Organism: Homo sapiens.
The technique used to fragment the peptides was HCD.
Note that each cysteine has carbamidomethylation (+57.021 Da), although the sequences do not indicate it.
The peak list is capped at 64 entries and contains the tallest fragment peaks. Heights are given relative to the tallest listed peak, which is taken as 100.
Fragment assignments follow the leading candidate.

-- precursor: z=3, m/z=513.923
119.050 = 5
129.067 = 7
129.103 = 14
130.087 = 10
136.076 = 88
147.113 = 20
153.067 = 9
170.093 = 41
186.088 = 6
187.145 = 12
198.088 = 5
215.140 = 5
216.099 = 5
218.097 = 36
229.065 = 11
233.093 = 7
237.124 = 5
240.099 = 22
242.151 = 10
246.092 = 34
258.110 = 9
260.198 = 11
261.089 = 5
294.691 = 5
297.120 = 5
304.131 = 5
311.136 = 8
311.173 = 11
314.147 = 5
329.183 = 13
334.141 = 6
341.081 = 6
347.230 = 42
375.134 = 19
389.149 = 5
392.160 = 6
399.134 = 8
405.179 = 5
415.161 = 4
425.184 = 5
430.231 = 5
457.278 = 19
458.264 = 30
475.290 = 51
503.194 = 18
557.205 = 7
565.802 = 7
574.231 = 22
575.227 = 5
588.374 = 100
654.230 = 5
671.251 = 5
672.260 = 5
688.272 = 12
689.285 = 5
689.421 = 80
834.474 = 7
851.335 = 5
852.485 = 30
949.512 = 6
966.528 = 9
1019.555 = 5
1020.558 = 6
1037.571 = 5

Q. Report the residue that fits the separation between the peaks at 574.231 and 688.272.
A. Peak-to-peak difference 114.041; matches asparagine (N), residue mass 114.043.

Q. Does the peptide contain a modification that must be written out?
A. No.

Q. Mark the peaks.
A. 147.11 y1 | 260.20 y2 | 347.23 y3 | 475.29 y4 | 588.37 y5 | 294.69 y5(2+) | 689.42 y6 | 852.49 y7 | 966.53 y8 | 1037.57 y9 | 246.09 b2 | 375.13 b3 | 503.19 b4 | 574.23 b5 | 688.27 b6 | 851.34 b7 | 129.10 y1-18 | 130.09 y1-17 | 457.28 y4-18 | 458.26 y4-17 | 834.47 y7-18 | 1019.56 y9-18 | 229.07 b2-17 | 557.21 b5-17 | 671.25 b6-17 | 218.10 a2 | 186.09 AN internal | 187.15 TI-28 internal | 198.09 QS-18 internal | 215.14 TI internal | 216.10 QS internal | 240.10 EQ-18 internal | 242.15 IQ internal | 258.11 EQ internal | 261.09 ME internal | 311.17 IQS-18 internal | 314.15 QAN internal | 329.18 IQS internal | 389.15 MEQ internal | 430.23 TIQS internal | 136.08 Imm-Y | 1020.56 y9-18 13C

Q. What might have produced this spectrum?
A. NMEQANYTIQSLK (0.99)